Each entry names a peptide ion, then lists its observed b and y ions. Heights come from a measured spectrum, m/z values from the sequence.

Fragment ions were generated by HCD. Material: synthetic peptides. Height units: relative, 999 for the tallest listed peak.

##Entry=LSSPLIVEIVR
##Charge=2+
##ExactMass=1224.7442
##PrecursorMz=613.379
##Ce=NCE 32
ProductMz,Height,ion
175.119,80,y1
201.123,90,b2
274.187,40,y2
385.208,40,b4
387.271,110,y3
469.805,559,y8 2+
498.292,40,b5
513.321,90,y9 2+
516.314,290,y4
615.382,889,y5
728.466,999,y6
841.551,330,y7
938.603,569,y8
1025.635,230,y9
1112.667,180,y10
$$$$

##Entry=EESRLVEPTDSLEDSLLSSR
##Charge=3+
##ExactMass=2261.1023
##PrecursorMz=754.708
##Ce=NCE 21
ProductMz,Height,ion
175.119,60,y1
259.092,40,b2
262.151,200,y2
349.183,709,y3
422.214,50,b7 2+
453.730,50,y8 2+
462.267,649,y4
470.740,40,b8 2+
502.226,10,b4
510.272,100,y9 2+
521.264,90,b9 2+
553.788,50,y10 2+
575.351,220,y5
578.778,130,b10 2+
611.302,40,y11 2+
615.310,40,b5
622.294,490,b11 2+
661.825,20,y12 2+
662.383,300,y6
678.836,300,b12 2+
710.352,639,y13 2+
714.378,310,b6
743.357,490,b13 2+
774.873,110,y14 2+
777.410,749,y7
800.870,130,b14 2+
843.421,649,b7
900.929,170,b16 2+
906.453,999,y8
957.471,180,b17 2+
1000.987,60,b18 2+
1002.516,40,y18 2+
1019.537,130,y9
1041.521,70,b9
1106.569,100,y10
1156.548,70,b10
1221.596,70,y11
1243.580,100,b11
1322.643,20,y12
1356.664,40,b12
1419.696,30,y13
$$$$

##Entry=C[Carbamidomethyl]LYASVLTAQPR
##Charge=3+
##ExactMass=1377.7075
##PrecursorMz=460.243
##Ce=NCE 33
ProductMz,Height,ion
175.119,183,y1
272.172,247,y2
274.122,219,b2
286.661,15,y5 2+
400.230,195,y3
437.185,215,b3
471.267,513,y4
508.222,80,b4
572.315,999,y5
595.254,58,b5
685.399,285,y6
694.323,14,b6
784.468,11,y7
871.500,11,y8
$$$$

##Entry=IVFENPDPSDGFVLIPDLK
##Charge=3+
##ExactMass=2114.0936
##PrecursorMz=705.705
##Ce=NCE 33
ProductMz,Height,ion
147.113,105,y1
213.160,254,b2
260.197,377,y2
360.228,62,b3
375.224,52,y3
472.277,999,y4
489.271,49,b4
585.361,335,y5
603.314,116,b5
650.861,40,y12 2+
698.445,377,y6
797.513,227,y7
815.393,85,b7
1001.603,53,y9
1171.527,125,b11
1203.662,45,y11
1300.715,39,y12
1318.595,56,b12
$$$$

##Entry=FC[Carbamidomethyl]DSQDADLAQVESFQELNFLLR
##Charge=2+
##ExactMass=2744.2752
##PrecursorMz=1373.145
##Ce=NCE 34
ProductMz,Height,ion
175.119,700,y1
288.203,167,y2
308.106,502,b2
401.287,204,y3
423.133,362,b3
548.355,283,y4
662.398,473,y5
775.482,412,y6
904.525,343,y7
939.315,142,b8
1032.584,335,y8
1179.652,261,y9
1266.684,999,y10
1395.727,955,y11
1494.795,879,y12
1622.854,693,y13
1693.891,685,y14
1922.002,184,y16
$$$$

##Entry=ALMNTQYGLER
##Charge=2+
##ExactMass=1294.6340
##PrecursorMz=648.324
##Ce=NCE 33
ProductMz,Height,ion
175.119,263,y1
185.128,540,b2
304.162,92,y2
316.169,55,b3
383.198,13,y6 2+
417.246,58,y3
430.212,17,b4
433.722,12,y7 2+
474.267,423,y4
531.260,18,b5
637.330,657,y5
765.389,437,y6
866.437,631,y7
980.480,999,y8
1111.520,717,y9
$$$$

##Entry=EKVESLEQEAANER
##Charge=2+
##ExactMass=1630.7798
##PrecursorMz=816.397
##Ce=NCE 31
ProductMz,Height,ion
175.119,296,y1
258.145,307,b2
304.162,66,y2
357.213,680,b3
418.204,132,y3
486.256,176,b4
489.242,220,y4
560.279,395,y5
573.288,77,b5
686.372,88,b6
689.321,329,y6
751.876,198,y13 2+
815.415,44,b7
817.380,615,y7
943.473,77,b8
946.422,922,y8
1059.506,472,y9
1146.539,999,y10
1275.581,988,y11
1374.650,648,y12
$$$$

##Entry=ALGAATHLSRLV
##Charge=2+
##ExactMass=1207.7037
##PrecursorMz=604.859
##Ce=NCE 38
ProductMz,Height,ion
118.086,20,y1
185.128,529,b2
231.170,40,y2
242.150,999,b3
313.187,290,b4
362.727,559,y6 2+
384.224,50,b5
387.271,90,y3
413.251,270,y7 2+
448.769,170,y8 2+
474.303,569,y4
484.288,140,y9 2+
485.272,20,b6
489.778,90,b10 2+
512.799,430,y10 2+
546.320,30,b11 2+
569.341,180,y11 2+
587.388,749,y5
622.331,40,b7
724.446,689,y6
735.415,20,b8
825.494,549,y7
896.531,460,y8
967.568,110,y9
1024.590,769,y10
1137.674,20,y11
$$$$

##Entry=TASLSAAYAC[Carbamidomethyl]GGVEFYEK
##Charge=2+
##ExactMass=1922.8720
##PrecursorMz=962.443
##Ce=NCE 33
ProductMz,Height,ion
147.113,999,y1
173.092,594,b2
260.124,363,b3
439.219,274,y3
586.287,527,y4
715.330,614,y5
928.441,784,y8
1088.472,711,y9
1159.509,743,y10
1322.572,875,y11
1393.609,373,y12
1551.678,348,y14
$$$$

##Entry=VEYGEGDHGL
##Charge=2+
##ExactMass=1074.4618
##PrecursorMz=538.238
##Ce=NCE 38
ProductMz,Height,ion
132.102,30,y1
189.123,30,y2
229.118,949,b2
326.182,999,y3
441.209,150,y4
498.231,490,y5
627.273,220,y6
684.295,969,y7
847.358,859,y8
976.401,160,y9
$$$$

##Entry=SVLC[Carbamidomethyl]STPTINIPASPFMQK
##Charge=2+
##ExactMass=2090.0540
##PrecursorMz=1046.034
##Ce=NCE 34
ProductMz,Height,ion
147.113,87,y1
187.108,186,b2
275.171,40,y2
300.192,168,b3
406.212,100,y3
460.222,76,b4
553.280,33,y4
650.333,497,y5
737.365,180,y6
905.455,999,y8
1018.539,97,y9
1132.582,182,y10
1245.666,50,y11
1346.714,29,y12
1443.766,401,y13
1544.814,30,y14
1631.846,41,y15
$$$$

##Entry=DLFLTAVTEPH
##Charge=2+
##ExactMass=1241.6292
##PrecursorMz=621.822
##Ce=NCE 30
ProductMz,Height,ion
156.077,110,y1
229.118,569,b2
253.130,999,y2
376.187,569,b3
377.690,10,y7 2+
382.172,80,y3
483.220,230,y4
489.271,80,b4
582.288,240,y5
590.318,40,b5
653.325,310,y6
661.356,20,b6
754.373,529,y7
867.457,250,y8
1014.525,70,y9
$$$$